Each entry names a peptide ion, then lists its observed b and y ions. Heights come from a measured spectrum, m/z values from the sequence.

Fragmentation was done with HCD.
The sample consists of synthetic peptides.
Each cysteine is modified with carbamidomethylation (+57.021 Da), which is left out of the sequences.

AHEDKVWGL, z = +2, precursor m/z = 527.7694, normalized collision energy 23
132.102; 3.4 <y1+>
189.123; 12.1 <y2+>
209.103; 84.2 <b2+>
338.146; 16.5 <b3+>
375.203; 21.2 <y3+>
433.711; 41.3 <b7++>
453.173; 3.3 <b4+>
462.222; 22.8 <b8++>
474.271; 1.8 <y4+>
492.251; 68.0 <y8++>
581.268; 8.1 <b5+>
602.366; 4.0 <y5+>
680.336; 28.2 <b6+>
717.393; 17.9 <y6+>
846.436; 100.0 <y7+>
866.416; 13.0 <b7+>
923.437; 2.6 <b8+>

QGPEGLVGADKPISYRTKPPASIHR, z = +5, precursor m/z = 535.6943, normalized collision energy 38
156.593; 0.9 <y2++>
175.119; 22.6 <y1+>
186.087; 3.3 <b2+>
283.140; 1.5 <b3+>
312.178; 8.8 <y2+>
340.696; 4.3 <y6++>
389.222; 19.1 <y7++>
425.262; 6.1 <y3+>
469.204; 1.4 <b5+>
509.291; 1.0 <y13+++>
512.294; 20.3 <y4+>
541.642; 20.7 <y14+++>
581.844; 1.6 <y10++>
582.288; 7.9 <b6+>
583.331; 12.4 <y5+>
584.341; 12.9 <y15+++>
622.683; 3.1 <y16+++>
646.362; 3.3 <y17+++>
665.369; 29.2 <y18+++>
665.693; 29.8 <b19+++>
680.384; 21.7 <y6+>
698.392; 17.7 <y19+++>
706.891; 17.4 <y12++>
763.434; 11.0 <y13++>
777.437; 15.1 <y7+>
811.960; 100.0 <y14++>
876.007; 6.9 <y15++>
933.521; 3.8 <y16++>
997.550; 5.7 <y18++>
998.037; 5.1 <b19++>
1006.579; 1.8 <y9+>

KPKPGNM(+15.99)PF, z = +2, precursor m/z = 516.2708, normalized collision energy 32
166.086; 1.4 <y1+>
226.155; 24.6 <b2+>
263.139; 100.0 <y2+>
354.250; 9.3 <b3+>
385.205; 12.0 <b7++>
410.174; 3.7 <y3+>
433.731; 5.2 <b8++>
451.303; 0.7 <b4+>
452.223; 4.1 <y8++>
508.324; 1.0 <b5+>
622.367; 8.4 <b6+>
678.292; 23.2 <y6+>
769.403; 29.1 <b7+>
806.387; 6.9 <y7+>
903.439; 19.4 <y8+>

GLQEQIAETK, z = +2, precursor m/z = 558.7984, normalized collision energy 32
147.113; 18.1 <y1+>
171.113; 54.2 <b2+>
248.160; 70.9 <y2+>
281.166; 1.6 <y5++>
299.171; 29.3 <b3+>
345.195; 2.7 <y6++>
377.203; 32.4 <y3+>
428.214; 10.0 <b4+>
448.240; 100.0 <y4+>
473.746; 16.0 <y8++>
530.288; 2.5 <y9++>
556.273; 4.6 <b5+>
561.324; 52.5 <y5+>
669.357; 3.7 <b6+>
689.383; 43.1 <y6+>
740.394; 2.2 <b7+>
818.425; 93.3 <y7+>
869.436; 1.1 <b8+>
946.484; 50.4 <y8+>

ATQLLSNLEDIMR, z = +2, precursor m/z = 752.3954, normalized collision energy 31
173.092; 4.7 <b2+>
175.119; 8.0 <y1+>
301.151; 38.5 <b3+>
306.159; 8.3 <y2+>
414.235; 33.5 <b4+>
419.243; 12.4 <y3+>
527.319; 7.7 <b5+>
534.270; 11.6 <y4+>
614.351; 1.8 <b6+>
663.313; 18.5 <y5+>
666.353; 1.3 <y11++>
716.877; 0.6 <y12++>
728.394; 1.0 <b7+>
776.397; 13.2 <y6+>
841.478; 1.4 <b8+>
890.440; 24.1 <y7+>
977.472; 100.0 <y8+>
1090.556; 60.9 <y9+>
1203.640; 29.4 <y10+>
1331.699; 3.5 <y11+>

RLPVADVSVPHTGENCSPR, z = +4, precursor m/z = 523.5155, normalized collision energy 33
175.119; 8.1 <y1+>
184.126; 2.3 <b3++>
269.179; 2.3 <b5++>
270.192; 22.9 <b2+>
272.172; 3.2 <y2+>
326.692; 1.8 <b6++>
359.204; 5.6 <y3+>
367.245; 2.3 <b3+>
419.743; 2.0 <b8++>
466.314; 44.9 <b4+>
519.234; 5.4 <y4+>
529.228; 20.5 <y9++>
537.351; 18.5 <b5+>
577.754; 100.0 <y10++>
627.288; 6.1 <y11++>
633.277; 5.1 <y5+>
652.378; 82.9 <b6+>
665.367; 1.9 <b13++>
670.804; 23.9 <y12++>
720.338; 9.6 <y13++>
751.446; 4.6 <b7+>
777.852; 3.5 <y14++>
813.370; 3.8 <y15++>
819.341; 15.6 <y7+>
920.389; 26.2 <y8+>
1057.448; 7.1 <y9+>
1154.501; 20.8 <y10+>

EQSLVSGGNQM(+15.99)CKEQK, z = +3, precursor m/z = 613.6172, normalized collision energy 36
147.113; 33.6 <y1+>
258.108; 25.3 <b2+>
275.171; 28.6 <y2+>
345.140; 6.9 <b3+>
404.214; 17.1 <y3+>
532.309; 12.1 <y4+>
541.242; 5.3 <y8++>
569.753; 16.7 <y9++>
598.263; 43.3 <y10++>
641.779; 100.0 <y11++>
691.314; 44.5 <y12++>
692.340; 29.0 <y5+>
747.856; 5.1 <y13++>
791.372; 14.9 <y14++>
839.375; 19.5 <y6+>
967.434; 4.6 <y7+>
1195.519; 12.0 <y10+>
1282.551; 19.8 <y11+>

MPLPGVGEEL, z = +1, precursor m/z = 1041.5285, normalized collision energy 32
229.101; 5.6 <b2+>
261.145; 3.0 <y2+>
342.185; 22.2 <b3+>
439.237; 3.2 <b4+>
447.209; 1.7 <y4+>
496.259; 3.3 <b5+>
546.277; 2.9 <y5+>
595.327; 5.8 <b6+>
603.298; 3.0 <y6+>
652.349; 1.4 <b7+>
700.351; 100.0 <y7+>
781.391; 3.0 <b8+>
813.435; 5.9 <y8+>
910.434; 3.8 <b9+>

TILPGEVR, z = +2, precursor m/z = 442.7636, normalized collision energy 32
175.119; 8.6 <y1+>
215.139; 57.5 <b2+>
274.187; 11.7 <y2+>
279.156; 35.0 <y5++>
328.223; 3.7 <b3+>
335.698; 5.8 <y6++>
403.230; 1.0 <y3+>
460.251; 9.1 <y4+>
557.304; 100.0 <y5+>
670.388; 40.7 <y6+>

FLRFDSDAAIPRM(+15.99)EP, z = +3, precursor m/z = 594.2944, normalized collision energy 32
116.071; 10.0 <y1+>
261.160; 1.1 <b2+>
323.155; 15.5 <y5++>
340.182; 0.7 <b5++>
379.697; 3.0 <y6++>
417.261; 1.8 <b3+>
441.211; 7.4 <b7++>
476.730; 8.4 <b8++>
512.248; 1.7 <b9++>
548.250; 4.2 <y4+>
645.302; 100.0 <y5+>
679.356; 5.5 <b5+>
758.387; 9.2 <y6+>
766.388; 2.2 <b6+>
768.885; 0.9 <b13++>
829.424; 5.9 <y7+>
833.406; 4.0 <b14++>
881.415; 23.8 <b7+>
900.461; 0.8 <y8+>
952.452; 22.2 <b8+>
1023.489; 62.8 <b9+>
1136.573; 3.7 <b10+>

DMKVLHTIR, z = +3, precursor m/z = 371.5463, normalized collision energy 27
175.119; 23.7 <y1+>
247.075; 5.8 <b2+>
263.658; 45.0 <y4++>
288.203; 17.1 <y2+>
320.200; 23.0 <y5++>
362.694; 9.7 <b6++>
369.735; 34.2 <y6++>
375.170; 4.7 <b3+>
389.251; 93.8 <y3+>
413.218; 2.0 <b7++>
433.782; 100.0 <y7++>
474.238; 14.0 <b4+>
499.302; 11.5 <y8++>
526.310; 54.1 <y4+>
587.322; 9.2 <b5+>
639.394; 61.3 <y5+>
738.462; 25.6 <y6+>

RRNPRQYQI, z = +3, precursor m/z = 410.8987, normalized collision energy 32
132.102; 28.9 <y1+>
157.108; 17.7 <b2++>
214.130; 17.4 <b3++>
260.160; 3.6 <y2+>
313.210; 5.2 <b2+>
340.707; 15.1 <b5++>
404.736; 9.1 <b6++>
486.268; 100.0 <b7++>
550.297; 21.5 <b8++>
551.282; 24.3 <y4+>
804.436; 15.8 <y6+>
918.479; 4.8 <y7+>

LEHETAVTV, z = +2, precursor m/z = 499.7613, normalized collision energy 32
110.071; 10.8 <imm(H)>
118.086; 40.6 <y1+>
219.134; 100.0 <y2+>
243.134; 2.6 <b2+>
318.202; 0.7 <y3+>
341.164; 2.0 <b6++>
380.193; 19.4 <b3+>
390.698; 0.7 <b7++>
441.222; 6.3 <b8++>
509.235; 20.9 <b4+>
610.283; 23.3 <b5+>
681.320; 81.0 <b6+>
780.389; 49.1 <b7+>
881.436; 7.8 <b8+>